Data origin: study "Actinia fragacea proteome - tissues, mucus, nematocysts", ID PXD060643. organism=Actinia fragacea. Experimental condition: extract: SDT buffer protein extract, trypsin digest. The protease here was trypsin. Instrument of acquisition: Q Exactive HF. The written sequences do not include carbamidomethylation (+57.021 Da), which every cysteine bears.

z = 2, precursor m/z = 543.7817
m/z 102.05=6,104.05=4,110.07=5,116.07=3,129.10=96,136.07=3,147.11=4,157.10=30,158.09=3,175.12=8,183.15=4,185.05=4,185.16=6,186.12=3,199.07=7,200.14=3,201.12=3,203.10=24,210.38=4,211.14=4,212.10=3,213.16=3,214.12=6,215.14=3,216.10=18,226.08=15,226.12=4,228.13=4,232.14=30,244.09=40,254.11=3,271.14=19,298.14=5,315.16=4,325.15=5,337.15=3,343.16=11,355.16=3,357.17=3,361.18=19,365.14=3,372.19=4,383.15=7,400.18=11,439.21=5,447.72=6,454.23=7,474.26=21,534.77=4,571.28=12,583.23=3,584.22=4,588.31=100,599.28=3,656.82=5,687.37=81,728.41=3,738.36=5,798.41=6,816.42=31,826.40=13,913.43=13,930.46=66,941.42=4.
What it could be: {"GVNEVNLEGR": "firm"}
Elemental formula: C44H75N15O17
Precursor mass error: +2.1 ppm
Matched intensity: 80%
Bond coverage: 8 of 9
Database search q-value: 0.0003
Measured neutral mass: 1085.549 Da
Order not fixed by the main ion series: G1-V2
Assigned peaks: 102.05 (E immonium), 129.10 (a2), 157.10 (b2), 158.09 (y1-NH3), 175.12 (y1), 186.12 (int(VN-CO)), 200.14 (int(NL-CO)), 214.12 (int(VN)), 216.10 (int(NE-CO)), 226.08 (int(NE-H2O)), 228.13 (int(NL)), 232.14 (y2), 244.09 (int(NE)), 254.11 (b3-NH3), 271.14 (b3), 325.15 (int(VNE-H2O)), 343.16 (int(VNE)), 357.17 (int(NLE)), 361.18 (y3), 372.19 (a4), 383.15 (b4-NH3), 400.18 (b4), 474.26 (y4), 534.77 (parent-H2O²⁺), 571.28 (y5-NH3), 588.31 (y5), 687.37 (y6), 798.41 (y7-H2O), 816.42 (y7), 913.43 (y8-NH3), 930.46 (y8)